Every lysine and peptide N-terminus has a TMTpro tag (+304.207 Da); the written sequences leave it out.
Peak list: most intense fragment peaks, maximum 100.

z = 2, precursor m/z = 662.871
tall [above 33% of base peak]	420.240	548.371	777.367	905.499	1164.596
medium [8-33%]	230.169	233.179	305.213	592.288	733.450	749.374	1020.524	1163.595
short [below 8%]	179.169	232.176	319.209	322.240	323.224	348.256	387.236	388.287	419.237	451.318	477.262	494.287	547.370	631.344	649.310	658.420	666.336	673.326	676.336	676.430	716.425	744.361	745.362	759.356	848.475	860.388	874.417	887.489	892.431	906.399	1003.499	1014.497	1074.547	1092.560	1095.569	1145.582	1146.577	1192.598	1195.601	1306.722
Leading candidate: N(deam)GDGQPK
Estimated confidence: 0.99
Chemical formula: C44[13C]14H95N11[15N]4O19 | Calculated monoisotopic mass: 1323.7280 Da | Matched intensity: 66% | Backbone bonds with an ion: 6 of 6 | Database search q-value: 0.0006 | Measured neutral mass: 1323.727 Da
Assigned peaks: 451.318 = y1; 548.371 = y2; 676.430 = y3; 733.450 = y4; 848.475 = y5; 905.499 = y6; 420.240 = b1; 477.262 = b2; 592.288 = b3; 649.310 = b4; 777.367 = b5; 874.417 = b6; 658.420 = y3-H2O; 716.425 = y4-NH3; 887.489 = y6-H2O; 759.356 = b5-H2O; 749.374 = a5; 305.213 = whole tag

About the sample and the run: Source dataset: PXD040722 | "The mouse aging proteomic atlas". Source organism: Mus musculus. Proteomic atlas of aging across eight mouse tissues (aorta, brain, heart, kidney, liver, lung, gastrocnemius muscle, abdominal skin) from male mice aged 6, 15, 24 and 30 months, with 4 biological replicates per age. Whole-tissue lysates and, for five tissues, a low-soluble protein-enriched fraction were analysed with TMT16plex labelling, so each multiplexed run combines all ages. Conditions of this sample: strain: C57BL/6J; genotype: wild type; mixed in run: ages 6, 15, 24 and 30 months. The sample was digested using trypsin. Spectra from Orbitrap Fusion Lumos.